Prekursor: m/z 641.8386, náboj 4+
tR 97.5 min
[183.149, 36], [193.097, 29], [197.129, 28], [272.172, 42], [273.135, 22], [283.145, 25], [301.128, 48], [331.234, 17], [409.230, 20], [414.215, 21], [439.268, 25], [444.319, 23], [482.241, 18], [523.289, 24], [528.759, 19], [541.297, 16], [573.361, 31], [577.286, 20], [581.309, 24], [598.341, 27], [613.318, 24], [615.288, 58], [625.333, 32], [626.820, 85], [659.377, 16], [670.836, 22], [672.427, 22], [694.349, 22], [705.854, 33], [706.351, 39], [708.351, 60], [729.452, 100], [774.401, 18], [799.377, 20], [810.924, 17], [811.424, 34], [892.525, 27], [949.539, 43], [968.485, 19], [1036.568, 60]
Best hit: HYISNPSKEPVYLSGYGVELAIK - 99%
Elemental formula: C119H182N28O35
Error: -2.7 ppm
Explained intensity: 55%
Bonds covered: 15 of 22
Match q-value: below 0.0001
From protein: UDP-glucose:glycoprotein glucosyltransferase 1 (Uggt1, Q6P5E4)
Peak identities: 197.129 internal-PV, 273.135 a2, 301.128 b2, 331.234 y3, 414.215 b3, 444.319 y4, 528.759 b9++, 573.361 y5, 577.286 b10++, 615.288 b5, 626.820 b11++, 672.427 y6, 708.351 b12++, 729.452 y7, 799.377 b7, 810.924 y15-NH3++, 949.539 y9, 1036.568 y10

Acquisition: The biological source of the sample is Mus musculus. Proteolytic enzyme: trypsin. Acquired on Orbitrap Exploris 480 with HCD.